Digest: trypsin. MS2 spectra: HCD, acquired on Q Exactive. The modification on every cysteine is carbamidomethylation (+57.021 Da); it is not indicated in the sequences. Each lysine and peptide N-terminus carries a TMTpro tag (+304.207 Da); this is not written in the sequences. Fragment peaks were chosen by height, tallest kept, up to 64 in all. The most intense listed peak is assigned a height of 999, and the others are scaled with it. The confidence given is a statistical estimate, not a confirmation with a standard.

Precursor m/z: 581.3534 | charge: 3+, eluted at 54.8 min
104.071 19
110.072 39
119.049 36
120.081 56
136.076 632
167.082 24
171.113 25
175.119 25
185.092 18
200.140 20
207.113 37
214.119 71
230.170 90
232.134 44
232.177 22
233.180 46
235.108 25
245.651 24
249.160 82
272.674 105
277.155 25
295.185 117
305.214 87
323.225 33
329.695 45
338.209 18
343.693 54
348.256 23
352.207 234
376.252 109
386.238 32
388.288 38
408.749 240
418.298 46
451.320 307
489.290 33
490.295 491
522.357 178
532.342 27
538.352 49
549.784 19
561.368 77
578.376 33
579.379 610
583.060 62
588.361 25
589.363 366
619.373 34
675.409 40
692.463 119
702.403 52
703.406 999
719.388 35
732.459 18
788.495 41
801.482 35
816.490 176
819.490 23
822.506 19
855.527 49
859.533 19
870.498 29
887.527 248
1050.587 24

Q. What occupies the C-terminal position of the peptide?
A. Lysine, symbol K.

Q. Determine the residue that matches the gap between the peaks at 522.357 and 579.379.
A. Observed difference: 57.022. Matching residue: glycine (G). Residue mass: 57.021.

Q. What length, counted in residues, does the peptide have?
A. It has 11 residues.

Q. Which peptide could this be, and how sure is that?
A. ANVNLAYLGAK
Match probability: 99%
Other possibilities: n/a

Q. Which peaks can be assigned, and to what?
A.
- Imm-Y, 136.076
- int(LG), 171.113
- int(AY-CO), 207.113
- int(NV), 214.119
- int(AY), 235.108
- int(YL-CO), 249.160
- int(YL), 277.155
- whole tag, 305.214
- a1+, 348.256
- b1+, 376.252
- y1+, 451.320
- b2+, 490.295
- y2+, 522.357
- a3+, 561.368
- y3+, 579.379
- b3+, 589.363
- a4+, 675.409
- y4+, 692.463
- b4+, 703.406
- a5+, 788.495
- b5+, 816.490
- y5+, 855.527
- a6+, 859.533
- b6-NH3+, 870.498
- b6+, 887.527
- b7+, 1050.587

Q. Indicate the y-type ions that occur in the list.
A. y1, y2, y3, y4 and y5.

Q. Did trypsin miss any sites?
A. None present.

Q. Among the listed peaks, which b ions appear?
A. b1, b2, b3, b4, b5, b6 and b7.

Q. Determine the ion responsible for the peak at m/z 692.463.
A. It is y4+ at m/z 692.463: the last 4 residues (LGAK), charge 1+.